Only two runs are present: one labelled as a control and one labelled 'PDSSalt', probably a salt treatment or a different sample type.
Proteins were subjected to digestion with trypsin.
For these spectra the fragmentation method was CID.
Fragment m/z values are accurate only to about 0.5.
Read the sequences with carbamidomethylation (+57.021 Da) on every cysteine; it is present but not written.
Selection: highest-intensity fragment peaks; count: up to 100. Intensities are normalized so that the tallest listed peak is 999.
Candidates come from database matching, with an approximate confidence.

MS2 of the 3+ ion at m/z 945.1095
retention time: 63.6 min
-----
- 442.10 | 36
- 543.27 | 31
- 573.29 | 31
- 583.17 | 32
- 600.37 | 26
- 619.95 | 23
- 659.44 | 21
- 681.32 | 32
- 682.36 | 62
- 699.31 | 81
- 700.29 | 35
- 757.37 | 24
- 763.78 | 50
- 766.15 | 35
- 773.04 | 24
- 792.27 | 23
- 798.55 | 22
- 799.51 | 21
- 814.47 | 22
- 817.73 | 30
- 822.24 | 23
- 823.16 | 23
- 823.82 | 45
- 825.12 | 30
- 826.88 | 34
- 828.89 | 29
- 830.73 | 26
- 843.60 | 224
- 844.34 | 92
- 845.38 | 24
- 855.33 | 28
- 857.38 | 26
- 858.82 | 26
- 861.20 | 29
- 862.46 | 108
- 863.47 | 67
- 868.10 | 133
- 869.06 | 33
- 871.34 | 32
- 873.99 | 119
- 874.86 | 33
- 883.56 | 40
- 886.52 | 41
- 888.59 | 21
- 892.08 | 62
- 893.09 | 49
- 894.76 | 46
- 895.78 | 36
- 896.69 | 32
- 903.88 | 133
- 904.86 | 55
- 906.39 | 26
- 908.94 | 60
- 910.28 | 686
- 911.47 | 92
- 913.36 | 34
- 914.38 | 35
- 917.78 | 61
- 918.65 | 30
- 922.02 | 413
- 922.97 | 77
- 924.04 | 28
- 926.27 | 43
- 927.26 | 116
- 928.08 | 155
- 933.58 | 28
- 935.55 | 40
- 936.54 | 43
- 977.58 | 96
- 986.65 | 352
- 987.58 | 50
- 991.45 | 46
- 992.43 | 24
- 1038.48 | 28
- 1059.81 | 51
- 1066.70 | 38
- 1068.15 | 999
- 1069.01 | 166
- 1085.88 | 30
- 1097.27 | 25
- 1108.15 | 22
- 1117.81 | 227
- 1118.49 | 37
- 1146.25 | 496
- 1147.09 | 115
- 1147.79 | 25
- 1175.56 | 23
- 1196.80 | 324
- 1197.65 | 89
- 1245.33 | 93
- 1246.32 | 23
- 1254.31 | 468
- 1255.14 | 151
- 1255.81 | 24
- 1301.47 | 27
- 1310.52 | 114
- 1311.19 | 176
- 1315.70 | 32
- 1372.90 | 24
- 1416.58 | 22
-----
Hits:
1) VNIDTGVYEPVDDEGTNEEALAHFAK | firm, 99%
Modified residues: none
Formula: C123H185N31O46
Calculated monoisotopic mass: 2832.3090 Da
Precursor error: -0.8 ppm
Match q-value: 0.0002
Order not fixed by the main ion series: V1-N2, P10-D13, E14-N17, E19-L21, A22-K26
Fragment matches: {"b4": 442.10, "b5": 543.27, "y5": 573.29, "b6": 600.37, "b7": 699.31, "b7 13C": 700.29, "b8-H2O or b16-H2O(2+)": 844.34, "b8": 862.46, "b8 13C": 863.47, "y8": 886.52, "b17(2+)": 910.28, "y17(2+)": 922.02, "y18-H2O(2+)": 977.58, "y18(2+)": 986.65, "b9": 991.45, "b9 13C": 992.43, "y19(2+)": 1068.15, "y20(2+)": 1117.81, "y21(2+)": 1146.25, "y22(2+)": 1196.80, "y23-H2O(2+)": 1245.33, "y23(2+)": 1254.31, "y24(2+)": 1310.52, "y13": 1416.58}